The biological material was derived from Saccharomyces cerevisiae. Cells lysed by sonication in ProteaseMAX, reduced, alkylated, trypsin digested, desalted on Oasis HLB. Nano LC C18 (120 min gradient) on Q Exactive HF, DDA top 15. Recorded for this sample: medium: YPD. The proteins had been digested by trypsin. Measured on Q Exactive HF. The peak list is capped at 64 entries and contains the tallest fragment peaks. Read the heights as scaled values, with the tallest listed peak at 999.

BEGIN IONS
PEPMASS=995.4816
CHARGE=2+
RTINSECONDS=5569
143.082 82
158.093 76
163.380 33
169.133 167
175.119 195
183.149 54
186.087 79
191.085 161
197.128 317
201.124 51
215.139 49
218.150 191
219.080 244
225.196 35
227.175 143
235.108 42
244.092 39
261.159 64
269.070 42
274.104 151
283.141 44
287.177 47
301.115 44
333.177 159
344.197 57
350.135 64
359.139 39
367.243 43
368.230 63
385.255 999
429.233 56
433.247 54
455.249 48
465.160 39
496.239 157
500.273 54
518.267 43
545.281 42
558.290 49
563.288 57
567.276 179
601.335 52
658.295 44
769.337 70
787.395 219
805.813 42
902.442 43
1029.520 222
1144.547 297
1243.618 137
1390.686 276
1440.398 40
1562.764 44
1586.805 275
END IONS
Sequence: SMNAPVFVDLEGETDPLR - high
Intensity explained: 63% | Bond coverage: 10 of 17 | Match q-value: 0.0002 | Species: Saccharomyces cerevisiae | Observed mass: 1988.949 Da | Order not fixed by the main ion series: S1-M2, N3-A4, P5-V6, L10-E11, G12-E13, T14-D15, P16-L17
Identified fragments: 175.119 (y1+), 385.255 (y3+), 601.335 (y5+), 787.395 (y7+), 1029.520 (y9+), 1144.547 (y10+), 1243.618 (y11+), 1390.686 (y12+), 1586.805 (y14+), 219.080 (b2+), 158.093 (y1-NH3+), 367.243 (y3-H2O+), 368.230 (y3-NH3+), 191.085 (a2+), 169.133 (internal PV-CO), 186.087 (internal NA), 197.128 (internal PV), 283.141 (internal NAP), 344.197 (internal PVF), 558.290 (internal PVFVD)